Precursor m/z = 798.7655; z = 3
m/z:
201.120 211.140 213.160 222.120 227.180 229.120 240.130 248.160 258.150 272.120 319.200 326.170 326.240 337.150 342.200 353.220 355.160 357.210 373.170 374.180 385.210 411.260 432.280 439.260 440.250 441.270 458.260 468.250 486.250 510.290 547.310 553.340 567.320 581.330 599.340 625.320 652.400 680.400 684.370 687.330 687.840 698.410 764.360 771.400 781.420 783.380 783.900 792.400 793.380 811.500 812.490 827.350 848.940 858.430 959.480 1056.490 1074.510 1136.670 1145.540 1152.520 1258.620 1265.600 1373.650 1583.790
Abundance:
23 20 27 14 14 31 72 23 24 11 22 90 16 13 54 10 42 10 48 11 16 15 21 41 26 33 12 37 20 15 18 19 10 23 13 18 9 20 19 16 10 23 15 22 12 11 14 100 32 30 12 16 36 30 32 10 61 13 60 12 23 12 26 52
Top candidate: EKDILVLPLDLADTSSHDIATK
Confidence in the match: 0.99
Alternatives: n/a
PTMs: none
Elemental formula: C105H176N26O37
Calculated monoisotopic mass: 2393.2690 Da
Explained intensity: 76%
Bonds covered: 18 of 21
Observed mass: 2393.275 Da
Order not shown by the fragments: E1-K2, P8-L9, T21-K22
Peak identities: 248.160 [y2], 319.200 [y3], 432.280 [y4], 547.310 [y5], 684.370 [y6], 771.400 [y7], 858.430 [y8], 959.480 [y9], 1074.510 [y10], 1145.540 [y11], 1258.620 [y12], 1373.650 [y13], 687.330 [y13²⁺], 1583.790 [y15], 792.400 [y15²⁺], 848.940 [y16²⁺], 258.150 [b2], 373.170 [b3], 486.250 [b4], 599.340 [b5], 698.410 [b6], 811.500 [b7], 1136.670 [b10], 1056.490 [y10-H2O], 783.380 [y15-H2O²⁺], 783.900 [y15-NH3²⁺], 240.130 [b2-H2O], 355.160 [b3-H2O], 468.250 [b4-H2O], 581.330 [b5-H2O], 680.400 [b6-H2O], 458.260 [a4], 213.160 [internal LV], 229.120 [internal DI], 326.170 [internal PLD], 342.200 [internal DIL], 441.270 [internal DILV], 510.290 [internal PLDLA], 625.320 [internal PLDLAD]

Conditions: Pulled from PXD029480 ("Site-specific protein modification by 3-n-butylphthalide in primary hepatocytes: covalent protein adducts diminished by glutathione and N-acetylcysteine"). Source species: Rattus norvegicus. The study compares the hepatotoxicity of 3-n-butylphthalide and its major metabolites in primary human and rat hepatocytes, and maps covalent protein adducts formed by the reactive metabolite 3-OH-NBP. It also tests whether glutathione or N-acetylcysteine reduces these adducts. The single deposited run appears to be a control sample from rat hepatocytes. The digest was prepared with trypsin. The peptides were measured on Q Exactive HF-X.